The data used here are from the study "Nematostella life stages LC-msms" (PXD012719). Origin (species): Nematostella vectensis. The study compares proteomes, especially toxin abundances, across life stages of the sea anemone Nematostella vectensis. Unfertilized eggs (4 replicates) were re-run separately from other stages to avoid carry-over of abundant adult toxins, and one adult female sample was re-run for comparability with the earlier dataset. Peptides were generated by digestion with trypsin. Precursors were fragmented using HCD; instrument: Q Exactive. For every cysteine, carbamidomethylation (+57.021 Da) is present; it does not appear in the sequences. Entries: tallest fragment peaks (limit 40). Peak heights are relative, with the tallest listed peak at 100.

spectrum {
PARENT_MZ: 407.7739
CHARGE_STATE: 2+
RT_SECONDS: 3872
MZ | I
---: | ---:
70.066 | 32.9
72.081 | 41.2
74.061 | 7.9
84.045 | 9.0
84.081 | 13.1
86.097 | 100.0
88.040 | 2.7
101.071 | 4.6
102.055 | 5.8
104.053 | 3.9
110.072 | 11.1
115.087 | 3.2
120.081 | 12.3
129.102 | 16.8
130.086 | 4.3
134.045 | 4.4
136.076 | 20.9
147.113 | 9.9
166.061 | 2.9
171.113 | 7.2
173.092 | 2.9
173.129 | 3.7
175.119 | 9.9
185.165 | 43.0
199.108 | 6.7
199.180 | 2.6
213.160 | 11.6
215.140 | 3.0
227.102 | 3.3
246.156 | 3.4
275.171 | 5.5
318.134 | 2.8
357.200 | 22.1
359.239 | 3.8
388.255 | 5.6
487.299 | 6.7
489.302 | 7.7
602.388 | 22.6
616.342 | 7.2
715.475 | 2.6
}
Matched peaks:
- 72.081: imm V
- 74.061: imm T
- 84.081: imm K-17
- 86.097: imm L/I
- 129.102: y1-18
- 130.086: y1-17
- 147.113: y1
- 171.113: internal LG
- 185.165: a2
- 213.160: b2
- 215.140: internal IT
- 275.171: y3
- 388.255: y4
- 489.302: y5
- 602.388: y6
- 715.475: y7
Sequence: VIITLGAK (confidence 0.99)
PTMs: none
Elemental formula: C38H71N9O10
Precursor mass error: +1.1 ppm
Matched intensity: 62%
Bonds covered: 6 of 7
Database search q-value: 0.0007
Protein: Ribokinase (NEMVEDRAFT_v1g199933, A7RP08)
Protein positions: 224-231
Species: Nematostella vectensis
Order not fixed by the main ion series: G6-A7